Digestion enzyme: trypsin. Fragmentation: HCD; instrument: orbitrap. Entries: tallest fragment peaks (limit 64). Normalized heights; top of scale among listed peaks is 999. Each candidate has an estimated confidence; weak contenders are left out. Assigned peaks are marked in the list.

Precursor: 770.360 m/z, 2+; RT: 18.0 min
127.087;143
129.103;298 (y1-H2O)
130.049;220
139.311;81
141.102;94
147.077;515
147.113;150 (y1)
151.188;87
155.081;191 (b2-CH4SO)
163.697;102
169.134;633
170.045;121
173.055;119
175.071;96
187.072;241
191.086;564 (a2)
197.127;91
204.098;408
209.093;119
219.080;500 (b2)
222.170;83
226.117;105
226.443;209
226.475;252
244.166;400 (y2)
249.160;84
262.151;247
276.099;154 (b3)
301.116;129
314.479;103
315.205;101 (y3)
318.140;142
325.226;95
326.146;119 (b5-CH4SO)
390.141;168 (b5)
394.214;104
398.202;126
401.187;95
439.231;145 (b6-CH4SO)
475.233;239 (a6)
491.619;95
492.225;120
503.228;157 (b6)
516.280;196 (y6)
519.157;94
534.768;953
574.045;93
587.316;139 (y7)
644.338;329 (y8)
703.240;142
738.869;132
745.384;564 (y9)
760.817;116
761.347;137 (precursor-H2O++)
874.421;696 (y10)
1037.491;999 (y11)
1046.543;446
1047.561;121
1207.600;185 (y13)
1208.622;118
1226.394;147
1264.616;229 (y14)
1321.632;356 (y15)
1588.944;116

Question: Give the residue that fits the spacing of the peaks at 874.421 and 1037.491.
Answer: The observed gap, 163.070, agrees with the residue mass of tyrosine (Y), 163.063.

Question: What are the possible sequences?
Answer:
* M(+15.99)AGGGLYETGAGGSAPK (prob. 99%)

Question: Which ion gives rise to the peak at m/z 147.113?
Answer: m/z 147.113 is y1: the last residue (K), charge 1+.